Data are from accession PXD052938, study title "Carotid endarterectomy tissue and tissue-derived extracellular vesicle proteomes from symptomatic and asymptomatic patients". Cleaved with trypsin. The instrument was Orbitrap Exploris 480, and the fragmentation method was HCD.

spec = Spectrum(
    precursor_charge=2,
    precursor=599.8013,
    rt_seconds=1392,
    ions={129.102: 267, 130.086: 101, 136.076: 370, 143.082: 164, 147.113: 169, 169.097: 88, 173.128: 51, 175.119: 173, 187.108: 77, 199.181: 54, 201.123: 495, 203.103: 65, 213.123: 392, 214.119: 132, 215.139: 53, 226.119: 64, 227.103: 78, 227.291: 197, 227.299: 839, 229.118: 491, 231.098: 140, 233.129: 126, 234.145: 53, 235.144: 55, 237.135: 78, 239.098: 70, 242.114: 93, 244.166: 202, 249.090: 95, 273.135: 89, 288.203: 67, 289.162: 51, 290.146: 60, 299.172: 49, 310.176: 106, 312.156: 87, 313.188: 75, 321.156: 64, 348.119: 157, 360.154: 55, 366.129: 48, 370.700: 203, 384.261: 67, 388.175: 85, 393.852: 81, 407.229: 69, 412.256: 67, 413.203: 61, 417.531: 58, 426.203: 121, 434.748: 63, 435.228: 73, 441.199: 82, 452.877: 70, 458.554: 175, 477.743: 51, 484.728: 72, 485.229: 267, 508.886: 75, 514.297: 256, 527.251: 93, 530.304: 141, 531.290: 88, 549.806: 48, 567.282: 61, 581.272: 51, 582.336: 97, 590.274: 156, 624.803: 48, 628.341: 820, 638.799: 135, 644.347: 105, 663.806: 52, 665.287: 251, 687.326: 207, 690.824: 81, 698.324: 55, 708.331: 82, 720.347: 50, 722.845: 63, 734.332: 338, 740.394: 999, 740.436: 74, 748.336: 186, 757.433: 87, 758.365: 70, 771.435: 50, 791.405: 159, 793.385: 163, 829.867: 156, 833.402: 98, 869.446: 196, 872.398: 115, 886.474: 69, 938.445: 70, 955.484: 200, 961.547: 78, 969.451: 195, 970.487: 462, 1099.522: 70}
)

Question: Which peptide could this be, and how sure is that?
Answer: VETEPEPELR
Estimated probability: 0.99
Runners-up: none

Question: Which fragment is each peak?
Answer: 175.12 -> y1, 288.20 -> y2, 514.30 -> y4, 740.39 -> y6, 370.70 -> y6(2+), 869.45 -> y7, 435.23 -> y7(2+), 970.49 -> y8, 1099.52 -> y9, 229.12 -> b2, 312.16 -> b3-H2O, 441.20 -> b4-H2O, 201.12 -> a2

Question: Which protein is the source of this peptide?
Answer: Apolipoprotein E (APOE, P02649), residues 24 to 33.

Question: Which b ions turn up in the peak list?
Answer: b2.